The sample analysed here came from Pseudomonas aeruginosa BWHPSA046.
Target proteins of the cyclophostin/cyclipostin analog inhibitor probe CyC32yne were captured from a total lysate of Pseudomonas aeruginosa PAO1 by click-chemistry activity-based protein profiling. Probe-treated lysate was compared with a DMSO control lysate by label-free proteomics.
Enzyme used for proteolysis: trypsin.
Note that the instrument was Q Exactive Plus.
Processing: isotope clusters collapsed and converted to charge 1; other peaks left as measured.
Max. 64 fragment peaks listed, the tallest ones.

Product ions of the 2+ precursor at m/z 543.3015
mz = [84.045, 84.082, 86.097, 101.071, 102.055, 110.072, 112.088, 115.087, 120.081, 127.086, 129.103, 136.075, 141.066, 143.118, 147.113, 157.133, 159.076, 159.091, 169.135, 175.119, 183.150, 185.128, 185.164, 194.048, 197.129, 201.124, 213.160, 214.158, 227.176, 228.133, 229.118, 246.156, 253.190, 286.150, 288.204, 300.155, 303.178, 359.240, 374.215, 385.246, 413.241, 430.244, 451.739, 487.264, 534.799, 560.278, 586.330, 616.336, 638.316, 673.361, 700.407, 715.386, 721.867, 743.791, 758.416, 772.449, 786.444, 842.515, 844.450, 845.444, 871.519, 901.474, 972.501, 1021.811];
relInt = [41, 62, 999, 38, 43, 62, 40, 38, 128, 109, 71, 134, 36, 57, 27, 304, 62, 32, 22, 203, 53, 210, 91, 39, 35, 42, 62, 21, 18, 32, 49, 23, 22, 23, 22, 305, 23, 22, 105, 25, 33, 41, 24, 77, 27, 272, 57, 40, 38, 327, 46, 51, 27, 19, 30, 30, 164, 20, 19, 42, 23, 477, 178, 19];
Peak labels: 84.045 (immonium Q-17), 86.097 (immonium L/I), 101.071 (immonium Q), 112.088 (immonium R-17), 157.133 (a2), 175.119 (y1), 185.128 (b2), 201.124 (int(DL-28)), 227.176 (int(LL)), 229.118 (int(DL)), 286.150 (y2-17), 300.155 (b3), 303.178 (y2), 374.215 (y3), 385.246 (a4), 413.241 (b4), 560.278 (y4), 673.361 (y5), 786.444 (y6), 901.474 (y7), 972.501 (y8)
Putative peptide: LADLLE(cam)AQR, probability 90%
Modifications: carbamidomethylation on E6
Chemical formula: C46H80N14O16
Matched intensity: 67%
Cleavages seen: 8 of 8
Neutral mass: 1084.588 Da
Stretches of unproven order: none